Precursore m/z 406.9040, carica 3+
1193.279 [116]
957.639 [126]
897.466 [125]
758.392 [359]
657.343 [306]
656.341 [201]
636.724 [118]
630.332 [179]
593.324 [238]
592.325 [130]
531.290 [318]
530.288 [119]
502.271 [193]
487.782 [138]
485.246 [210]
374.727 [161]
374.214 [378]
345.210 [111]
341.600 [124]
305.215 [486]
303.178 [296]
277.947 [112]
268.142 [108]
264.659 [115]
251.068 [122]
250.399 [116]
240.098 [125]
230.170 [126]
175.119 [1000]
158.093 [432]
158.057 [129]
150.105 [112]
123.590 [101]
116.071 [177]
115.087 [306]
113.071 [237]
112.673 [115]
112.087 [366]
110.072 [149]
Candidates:
1) (+304.21)-RQQQAGAR (0.99)
Calculated mass: 1217.6914 Da; Mass error: -1.0 ppm; Precursor neutral mass: 1217.690 Da
Peak annotations: imm R-NH3 112.087, y1-NH3 158.093, y1 175.119, y3 303.178, tag ion 305.215, y4 374.214, y5-NH3 485.246, y5 502.271, y6 630.332, y7 758.392

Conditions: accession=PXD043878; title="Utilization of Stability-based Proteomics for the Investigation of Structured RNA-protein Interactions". The origin of the sample is Homo sapiens. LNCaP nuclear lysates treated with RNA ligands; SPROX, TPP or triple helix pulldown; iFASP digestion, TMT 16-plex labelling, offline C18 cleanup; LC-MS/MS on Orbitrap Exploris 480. Recorded for this sample: strain: LNCaP; material: nuclear lysate. Proteins were subjected to digestion with trypsin. The fragmentation method was HCD, and the measurements were made on Orbitrap Exploris 480.